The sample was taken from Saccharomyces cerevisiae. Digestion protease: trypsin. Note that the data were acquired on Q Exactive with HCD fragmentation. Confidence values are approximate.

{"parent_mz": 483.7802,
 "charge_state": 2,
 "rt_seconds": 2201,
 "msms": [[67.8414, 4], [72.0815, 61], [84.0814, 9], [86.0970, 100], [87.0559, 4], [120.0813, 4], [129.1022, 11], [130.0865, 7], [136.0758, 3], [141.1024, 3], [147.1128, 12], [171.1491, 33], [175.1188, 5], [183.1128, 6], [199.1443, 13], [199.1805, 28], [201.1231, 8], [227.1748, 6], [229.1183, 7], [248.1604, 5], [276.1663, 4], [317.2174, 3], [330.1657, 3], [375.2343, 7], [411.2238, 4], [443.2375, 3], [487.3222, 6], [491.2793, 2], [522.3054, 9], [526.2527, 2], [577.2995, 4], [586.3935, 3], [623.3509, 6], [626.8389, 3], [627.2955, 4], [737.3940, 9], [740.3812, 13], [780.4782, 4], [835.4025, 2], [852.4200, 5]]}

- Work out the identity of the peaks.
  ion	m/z
y1	147.1128
y2	248.1604
y3	411.2238
y4	526.2527
y5	627.2955
y6	740.3812
b2	227.1748
y1-H2O	129.1022
y1-NH3	130.0865
a2	199.1805
internal-LTD	330.1657
immonium K-NH3	84.0814
immonium L/I	86.0970
immonium Y	136.0758

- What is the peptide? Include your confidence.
  * LILTDYTK	near certain, 99%

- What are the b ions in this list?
  b2.

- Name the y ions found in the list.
  y1, y2, y3, y4, y5 and y6.

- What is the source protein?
  Nucleolar pre-ribosomal-associated protein 1 (URB1, P34241), residues 109 to 116.

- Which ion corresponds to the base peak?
  The ion immonium L/I gives the peak at m/z 86.0970; it corresponds to the immonium ion of leucine or isoleucine.